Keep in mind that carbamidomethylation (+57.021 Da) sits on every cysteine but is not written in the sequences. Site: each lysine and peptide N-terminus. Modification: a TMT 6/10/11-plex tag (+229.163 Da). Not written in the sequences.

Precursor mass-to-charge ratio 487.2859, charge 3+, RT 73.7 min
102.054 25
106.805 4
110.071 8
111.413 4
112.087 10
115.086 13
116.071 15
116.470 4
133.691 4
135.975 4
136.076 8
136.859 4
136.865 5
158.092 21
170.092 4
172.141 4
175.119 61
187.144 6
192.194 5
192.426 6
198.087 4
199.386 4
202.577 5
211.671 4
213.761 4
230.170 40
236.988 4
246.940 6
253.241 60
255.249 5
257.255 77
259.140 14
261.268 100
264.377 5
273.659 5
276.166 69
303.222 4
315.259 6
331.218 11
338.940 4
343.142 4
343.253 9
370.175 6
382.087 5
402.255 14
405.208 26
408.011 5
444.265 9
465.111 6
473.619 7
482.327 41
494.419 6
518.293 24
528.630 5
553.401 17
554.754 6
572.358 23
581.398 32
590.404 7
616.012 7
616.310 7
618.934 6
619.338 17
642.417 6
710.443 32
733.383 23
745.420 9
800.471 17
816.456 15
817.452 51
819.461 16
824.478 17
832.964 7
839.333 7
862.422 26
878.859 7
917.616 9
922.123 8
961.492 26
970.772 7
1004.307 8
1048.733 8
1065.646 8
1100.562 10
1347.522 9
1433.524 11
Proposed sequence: LRVENTLETR (very high, 99%)
Formula: C59[13C]4H111N18[15N]O20 | Error: +0.1 ppm | Cleavages seen: 9 of 9 | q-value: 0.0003 | Residues whose order the peaks leave open: none
Annotation: 175.119 -> y1, 276.166 -> y2, 405.208 -> y3, 518.293 -> y4, 619.338 -> y5, 733.383 -> y6, 862.422 -> y7, 961.492 -> y8, 343.253 -> b1, 158.092 -> y1-NH3, 259.140 -> y2-NH3, 1100.562 -> y9-NH3, 482.327 -> b2-NH3, 581.398 -> b3-NH3, 710.443 -> b4-NH3, 824.478 -> b5-NH3, 315.259 -> a1, 102.054 -> immonium E, 112.087 -> immonium R-NH3, 230.170 -> whole tag

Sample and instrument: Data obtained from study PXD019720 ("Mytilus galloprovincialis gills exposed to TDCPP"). The sample under study is from Mytilus galloprovincialis. Proteolysis was carried out with trypsin. The mass spectrometer was LTQ Orbitrap Elite.